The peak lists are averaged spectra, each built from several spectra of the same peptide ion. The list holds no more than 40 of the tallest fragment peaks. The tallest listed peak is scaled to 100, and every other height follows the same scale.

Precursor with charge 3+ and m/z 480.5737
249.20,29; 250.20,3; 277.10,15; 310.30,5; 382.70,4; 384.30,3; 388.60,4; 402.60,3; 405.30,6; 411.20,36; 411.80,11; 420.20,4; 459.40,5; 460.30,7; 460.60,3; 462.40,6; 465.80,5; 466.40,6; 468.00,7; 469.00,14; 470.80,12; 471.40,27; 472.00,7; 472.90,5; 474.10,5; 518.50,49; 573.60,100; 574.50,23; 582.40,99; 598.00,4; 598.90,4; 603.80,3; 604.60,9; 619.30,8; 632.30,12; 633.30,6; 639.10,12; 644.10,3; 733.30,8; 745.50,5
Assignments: 582.40 = y9++, 518.50 = y8++, 411.20 = y6++, 249.20 = a2+, 277.10 = b2+, 469.00 = y7++, 639.10 = y10++, 619.30 = b5+, 405.30 = b3+, 310.30 = b5++
What it could be:
#1 YLQVDYHQAFR [99%]
PTMs: none; Cleavages seen: 5 of 10; Order not shown by the fragments: Y6-R11

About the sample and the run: This one is from Schizosaccharomyces pombe. The fragments were produced by CID. Fragment m/z values are accurate only to about 0.5.